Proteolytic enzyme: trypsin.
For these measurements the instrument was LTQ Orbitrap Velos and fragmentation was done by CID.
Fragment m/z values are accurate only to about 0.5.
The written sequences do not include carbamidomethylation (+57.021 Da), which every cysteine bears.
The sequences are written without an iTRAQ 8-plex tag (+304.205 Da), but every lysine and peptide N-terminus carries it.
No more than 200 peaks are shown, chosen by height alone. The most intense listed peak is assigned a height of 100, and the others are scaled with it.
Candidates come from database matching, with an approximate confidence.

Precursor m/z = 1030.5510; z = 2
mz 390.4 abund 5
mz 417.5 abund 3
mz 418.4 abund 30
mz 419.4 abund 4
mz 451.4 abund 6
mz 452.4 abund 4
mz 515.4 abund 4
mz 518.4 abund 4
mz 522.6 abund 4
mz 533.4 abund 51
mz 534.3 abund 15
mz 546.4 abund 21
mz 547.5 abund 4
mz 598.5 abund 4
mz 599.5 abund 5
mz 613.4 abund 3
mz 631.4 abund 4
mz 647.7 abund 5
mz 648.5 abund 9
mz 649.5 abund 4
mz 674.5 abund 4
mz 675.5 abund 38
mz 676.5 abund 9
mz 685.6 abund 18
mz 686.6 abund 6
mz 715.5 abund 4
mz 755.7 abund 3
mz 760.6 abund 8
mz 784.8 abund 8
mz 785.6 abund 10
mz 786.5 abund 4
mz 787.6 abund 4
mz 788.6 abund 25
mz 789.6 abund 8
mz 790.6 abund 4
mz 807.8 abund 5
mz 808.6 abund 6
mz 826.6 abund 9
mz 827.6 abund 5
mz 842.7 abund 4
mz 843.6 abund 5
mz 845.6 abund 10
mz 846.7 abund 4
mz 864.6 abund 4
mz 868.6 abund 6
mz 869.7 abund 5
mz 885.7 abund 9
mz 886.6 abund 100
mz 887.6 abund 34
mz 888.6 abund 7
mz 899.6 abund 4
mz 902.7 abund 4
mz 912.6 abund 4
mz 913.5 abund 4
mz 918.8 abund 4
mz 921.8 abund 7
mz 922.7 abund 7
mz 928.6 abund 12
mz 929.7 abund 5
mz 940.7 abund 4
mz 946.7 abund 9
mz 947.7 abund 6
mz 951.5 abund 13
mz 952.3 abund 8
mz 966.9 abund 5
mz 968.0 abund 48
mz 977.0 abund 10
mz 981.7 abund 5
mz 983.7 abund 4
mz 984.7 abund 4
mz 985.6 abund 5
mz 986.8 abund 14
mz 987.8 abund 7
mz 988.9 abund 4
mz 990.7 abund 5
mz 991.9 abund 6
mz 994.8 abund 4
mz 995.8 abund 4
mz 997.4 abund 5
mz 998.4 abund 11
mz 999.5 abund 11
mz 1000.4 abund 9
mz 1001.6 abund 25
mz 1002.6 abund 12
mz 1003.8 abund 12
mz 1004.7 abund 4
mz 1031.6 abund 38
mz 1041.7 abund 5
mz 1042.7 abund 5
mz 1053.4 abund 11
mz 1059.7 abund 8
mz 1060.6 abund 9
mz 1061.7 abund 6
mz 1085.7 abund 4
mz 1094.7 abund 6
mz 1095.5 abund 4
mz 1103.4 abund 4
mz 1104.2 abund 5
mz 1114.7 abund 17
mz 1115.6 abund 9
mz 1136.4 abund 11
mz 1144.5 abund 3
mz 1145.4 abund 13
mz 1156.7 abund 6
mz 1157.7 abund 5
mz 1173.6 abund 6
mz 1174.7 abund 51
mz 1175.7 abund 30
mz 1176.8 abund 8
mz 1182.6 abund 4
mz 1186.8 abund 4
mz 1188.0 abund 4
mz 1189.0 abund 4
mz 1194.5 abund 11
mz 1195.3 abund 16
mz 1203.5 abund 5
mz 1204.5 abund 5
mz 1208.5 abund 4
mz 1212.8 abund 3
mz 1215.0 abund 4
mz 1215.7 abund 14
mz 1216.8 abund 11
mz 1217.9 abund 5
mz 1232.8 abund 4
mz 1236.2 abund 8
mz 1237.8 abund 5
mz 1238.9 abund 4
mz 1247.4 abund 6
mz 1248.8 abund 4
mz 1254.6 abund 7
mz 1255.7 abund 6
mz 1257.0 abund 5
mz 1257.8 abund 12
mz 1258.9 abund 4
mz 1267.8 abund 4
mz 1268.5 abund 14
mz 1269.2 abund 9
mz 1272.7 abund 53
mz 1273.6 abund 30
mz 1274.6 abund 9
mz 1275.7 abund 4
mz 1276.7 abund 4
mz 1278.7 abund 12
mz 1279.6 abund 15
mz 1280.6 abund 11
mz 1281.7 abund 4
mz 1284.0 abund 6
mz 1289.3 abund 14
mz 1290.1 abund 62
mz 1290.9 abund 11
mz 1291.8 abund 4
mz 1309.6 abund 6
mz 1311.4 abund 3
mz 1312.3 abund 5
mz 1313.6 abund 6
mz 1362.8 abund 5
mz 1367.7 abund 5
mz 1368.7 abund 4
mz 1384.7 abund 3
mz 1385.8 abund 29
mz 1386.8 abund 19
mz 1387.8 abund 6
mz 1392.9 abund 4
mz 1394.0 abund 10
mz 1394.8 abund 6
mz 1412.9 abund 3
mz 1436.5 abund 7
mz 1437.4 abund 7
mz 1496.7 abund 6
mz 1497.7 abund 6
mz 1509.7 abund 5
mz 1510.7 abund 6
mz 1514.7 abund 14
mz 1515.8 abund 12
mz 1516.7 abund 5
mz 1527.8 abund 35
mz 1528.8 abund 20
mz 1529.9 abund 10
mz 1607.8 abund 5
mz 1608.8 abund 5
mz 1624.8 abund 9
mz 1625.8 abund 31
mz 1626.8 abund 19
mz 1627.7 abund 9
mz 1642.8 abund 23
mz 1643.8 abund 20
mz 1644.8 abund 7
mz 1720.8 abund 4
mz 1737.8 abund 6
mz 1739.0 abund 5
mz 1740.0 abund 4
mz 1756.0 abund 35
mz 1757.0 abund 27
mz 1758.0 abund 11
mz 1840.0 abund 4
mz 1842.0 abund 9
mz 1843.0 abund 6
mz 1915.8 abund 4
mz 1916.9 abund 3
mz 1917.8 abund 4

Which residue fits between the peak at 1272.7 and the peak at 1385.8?
Measured gap 113.1 versus residue mass 113.1: a match to leucine or isoleucine (L/I).

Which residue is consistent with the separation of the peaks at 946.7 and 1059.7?
Gap 113.0: leucine or isoleucine (L/I), residue mass 113.1.

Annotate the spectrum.
533.4: y5
648.5: y6 +D
785.6: y7 +H
886.6: y8 +T
1001.6: y9 +D
1114.7: y10 +L
1215.7: y11 +T
1272.7: y12 +G
1385.8: y13 +L
1514.7: y14 +E
1642.8: y15 +Q
418.4: b1 +I
546.4: b2 +Q
675.5: b3 +E
788.6: b4 +L
845.6: b5 +G
946.7: b6 +T
1059.7: b7 +L
1174.7: b8 +D
1412.9: b10 +TH
1527.8: b11 +D
515.4: y5-H2O
631.4: y6-NH3
928.6: b6-H2O
1041.7: b7-H2O
1156.7: b8-H2O
1257.8: b9-H2O
1394.8: b10-H2O
390.4: a1
518.4: a2
760.6: a4
419.4: b1 M+1
534.3: y5 M+1
547.5: b2 M+1
649.5: y6 M+1
676.5: b3 M+1
786.5: y7 M+1
789.6: b4 M+1
846.7: b5 M+1
887.6: y8 M+1
947.7: b6 M+1
1002.6: y9 M+1
1115.6: y10 M+1
1175.7: b8 M+1
1216.8: y11 M+1
1258.9: b9-H2O M+1
1273.6: y12 M+1
1386.8: y13 M+1
1515.8: y14 M+1
1528.8: b11 M+1
1643.8: y15 M+1

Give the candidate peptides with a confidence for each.
1) IQELGTLDTHDSLGTR (prob. 99%)

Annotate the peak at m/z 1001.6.
The identity of the m/z 1001.6 peak is y9: the last 9 residues (DTHDSLGTR), charge 1+.

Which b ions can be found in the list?
b1, b2, b3, b4, b5, b6, b7, b8, b10 and b11.